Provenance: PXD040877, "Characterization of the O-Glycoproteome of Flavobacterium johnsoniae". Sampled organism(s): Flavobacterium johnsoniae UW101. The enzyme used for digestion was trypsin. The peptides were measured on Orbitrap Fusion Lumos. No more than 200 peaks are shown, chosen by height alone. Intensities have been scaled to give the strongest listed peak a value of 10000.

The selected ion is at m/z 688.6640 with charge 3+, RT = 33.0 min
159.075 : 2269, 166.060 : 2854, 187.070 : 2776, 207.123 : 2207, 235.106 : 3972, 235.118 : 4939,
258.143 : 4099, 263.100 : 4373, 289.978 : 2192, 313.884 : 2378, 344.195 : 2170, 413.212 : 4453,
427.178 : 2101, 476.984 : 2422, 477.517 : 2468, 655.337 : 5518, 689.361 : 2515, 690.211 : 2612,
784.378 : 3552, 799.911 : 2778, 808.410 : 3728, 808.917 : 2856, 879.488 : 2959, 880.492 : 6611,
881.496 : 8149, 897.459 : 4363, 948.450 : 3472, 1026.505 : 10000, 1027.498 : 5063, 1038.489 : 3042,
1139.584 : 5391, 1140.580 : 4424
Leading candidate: ADFDFSNKIEIEELHEK
Conf.: very high, 99%
Also possible: none
Error: -7.1 ppm | Explained intensity: 55% | Bonds covered: 8 of 16 | Species: Flavobacterium johnsoniae | Measured neutral mass: 2062.970 Da | Order taken from the database: A1-D2, F3-D4, F5-K8, E13-L14, H15-K17
Peaks accounted for: 1026.505: y8 | 655.337: y5 | 1139.584: y9 | 413.212: y3 | 1140.580: y9 iso1 | 263.100: internal-DF | 897.459: y7 | 258.143: y2-H2O | 235.106: internal-FS | 808.410: y13++ | 784.378: y6 | 1038.489: b9 | 808.917: y13++ iso1 | 799.911: y13-NH3++ | 187.070: b2 | 159.075: a2